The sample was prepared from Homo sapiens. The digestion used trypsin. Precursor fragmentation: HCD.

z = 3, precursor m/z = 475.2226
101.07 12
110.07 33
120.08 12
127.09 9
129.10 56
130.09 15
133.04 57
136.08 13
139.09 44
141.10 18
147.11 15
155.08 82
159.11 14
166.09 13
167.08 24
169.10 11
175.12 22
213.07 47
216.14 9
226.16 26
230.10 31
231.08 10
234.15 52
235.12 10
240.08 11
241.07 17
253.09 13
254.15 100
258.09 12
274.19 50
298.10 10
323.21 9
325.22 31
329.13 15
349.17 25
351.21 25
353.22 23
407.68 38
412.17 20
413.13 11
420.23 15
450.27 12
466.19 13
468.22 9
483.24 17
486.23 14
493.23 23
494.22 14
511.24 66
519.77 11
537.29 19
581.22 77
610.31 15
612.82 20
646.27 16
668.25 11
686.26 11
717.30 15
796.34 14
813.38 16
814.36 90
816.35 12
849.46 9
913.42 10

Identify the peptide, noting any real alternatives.
C[Carbamidomethyl]PPGVVPAC[Carbamidomethyl]HN[Deamidated]SK
Match probability: 99%

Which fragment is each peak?
110.07	Imm-H
129.10	y_1-H2O
130.09	y_1-NH3
133.04	a_1
147.11	y_1
166.09	y_3-H2O++
216.14	y_2-H2O
230.10	a_2
234.15	y_2
240.08	b_2-H2O
254.15	internal PGV
258.09	b_2
329.13	internal PAC[Carbamidomethyl]
349.17	y_3
351.21	internal PPGV
353.22	internal PGVV
407.68	y_7++
412.17	b_4
413.13	internal C[Carbamidomethyl]HN[Deamidated]
450.27	internal PPGVV
466.19	internal PAC[Carbamidomethyl]H
468.22	y_4-H2O
483.24	a_5
486.23	y_4
493.23	b_5-H2O
511.24	b_5
581.22	internal PAC[Carbamidomethyl]HN[Deamidated]
610.31	b_6
646.27	y_5
668.25	internal PAC[Carbamidomethyl]HN[Deamidated]S
717.30	y_6
796.34	y_7-H2O
814.36	y_7
913.42	y_8